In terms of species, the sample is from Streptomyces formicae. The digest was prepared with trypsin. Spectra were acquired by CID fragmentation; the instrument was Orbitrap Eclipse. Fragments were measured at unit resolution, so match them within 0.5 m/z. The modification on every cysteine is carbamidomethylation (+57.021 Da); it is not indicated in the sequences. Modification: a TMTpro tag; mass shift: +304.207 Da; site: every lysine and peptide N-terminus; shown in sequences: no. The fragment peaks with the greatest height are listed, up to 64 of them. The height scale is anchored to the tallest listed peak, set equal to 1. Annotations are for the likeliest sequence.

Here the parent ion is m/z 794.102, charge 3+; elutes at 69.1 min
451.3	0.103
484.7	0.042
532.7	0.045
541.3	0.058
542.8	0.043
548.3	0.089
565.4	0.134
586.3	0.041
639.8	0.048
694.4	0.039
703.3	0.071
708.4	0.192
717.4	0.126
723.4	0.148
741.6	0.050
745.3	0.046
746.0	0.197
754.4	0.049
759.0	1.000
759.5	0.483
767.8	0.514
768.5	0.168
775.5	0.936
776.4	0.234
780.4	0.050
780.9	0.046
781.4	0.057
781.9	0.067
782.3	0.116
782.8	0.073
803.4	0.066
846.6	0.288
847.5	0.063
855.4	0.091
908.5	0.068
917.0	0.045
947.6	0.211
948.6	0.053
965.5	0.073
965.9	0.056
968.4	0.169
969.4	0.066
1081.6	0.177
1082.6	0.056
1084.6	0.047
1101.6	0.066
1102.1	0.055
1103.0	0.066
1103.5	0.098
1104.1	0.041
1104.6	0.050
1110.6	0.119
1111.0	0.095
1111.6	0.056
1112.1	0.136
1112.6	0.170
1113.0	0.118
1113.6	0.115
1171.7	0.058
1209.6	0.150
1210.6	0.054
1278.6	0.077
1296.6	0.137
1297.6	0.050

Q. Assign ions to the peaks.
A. [(451.3, "y1"), (565.4, "y2"), (775.5, "y4"), (846.6, "y5"), (947.6, "y6"), (1084.6, "y7"), (542.8, "y7^2+"), (1171.7, "y8"), (586.3, "y8^2+"), (917.0, "y13^2+"), (548.3, "b3"), (708.4, "b4"), (855.4, "b5"), (968.4, "b6"), (1081.6, "b7"), (1209.6, "b8"), (1296.6, "b9"), (717.4, "b10^2+"), (767.8, "b11^2+"), (803.4, "b12^2+"), (1278.6, "b9-18"), (639.8, "b9-18^2+"), (759.0, "b11-18^2+"), (776.4, "y4 M+1"), (847.5, "y5 M+1"), (948.6, "y6 M+1"), (969.4, "b6 M+1"), (1082.6, "b7 M+1"), (1210.6, "b8 M+1"), (1297.6, "b9 M+1")]

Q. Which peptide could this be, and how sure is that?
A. GADCFLIQSHTAPINK
Certainty: near certain
Alternatives: nothing close